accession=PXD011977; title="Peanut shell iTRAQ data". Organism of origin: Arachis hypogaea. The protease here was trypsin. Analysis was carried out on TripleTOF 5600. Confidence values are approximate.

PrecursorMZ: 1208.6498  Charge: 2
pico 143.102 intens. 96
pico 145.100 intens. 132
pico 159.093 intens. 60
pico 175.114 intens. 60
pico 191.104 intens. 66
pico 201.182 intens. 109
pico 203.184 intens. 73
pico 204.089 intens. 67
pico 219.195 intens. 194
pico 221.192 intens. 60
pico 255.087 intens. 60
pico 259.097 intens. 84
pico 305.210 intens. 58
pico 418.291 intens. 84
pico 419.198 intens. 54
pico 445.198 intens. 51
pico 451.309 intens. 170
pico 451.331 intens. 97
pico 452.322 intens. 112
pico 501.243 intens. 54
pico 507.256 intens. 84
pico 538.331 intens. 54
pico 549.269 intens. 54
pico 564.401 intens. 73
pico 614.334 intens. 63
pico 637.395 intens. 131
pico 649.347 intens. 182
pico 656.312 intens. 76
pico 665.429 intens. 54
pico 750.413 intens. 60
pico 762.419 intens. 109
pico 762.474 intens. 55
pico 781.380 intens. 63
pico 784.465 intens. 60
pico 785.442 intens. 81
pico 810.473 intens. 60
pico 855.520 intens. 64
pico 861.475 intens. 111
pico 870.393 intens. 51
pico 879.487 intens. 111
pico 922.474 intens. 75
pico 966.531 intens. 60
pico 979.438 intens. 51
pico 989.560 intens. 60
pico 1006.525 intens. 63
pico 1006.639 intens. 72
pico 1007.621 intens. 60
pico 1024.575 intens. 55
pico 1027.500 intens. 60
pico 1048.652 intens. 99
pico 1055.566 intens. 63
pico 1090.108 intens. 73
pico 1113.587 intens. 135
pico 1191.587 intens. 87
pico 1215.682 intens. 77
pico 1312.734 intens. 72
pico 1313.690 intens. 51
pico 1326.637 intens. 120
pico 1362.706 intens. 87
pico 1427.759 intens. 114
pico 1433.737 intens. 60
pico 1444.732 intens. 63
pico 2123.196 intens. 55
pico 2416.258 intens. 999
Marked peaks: 451.309: y1, 637.395: y2, 784.465: y3, 855.520: y4, 1312.734: y8, 1427.759: y9, 649.347: b4, 762.419: b5, 989.560: b7, 1433.737: b11, 966.531: y5-NH3, 159.093: immonium W, 305.210: intact tag
Best candidate: [iTRAQ8plex]-SDAAIVQDSELQAFWK[iTRAQ8plex]
Match confidence: 0.50
Next best: [iTRAQ8plex]-SDAALVQDSELQAFWK[iTRAQ8plex] (prob. 0.50)
The sequence fits with Ile and with Leu.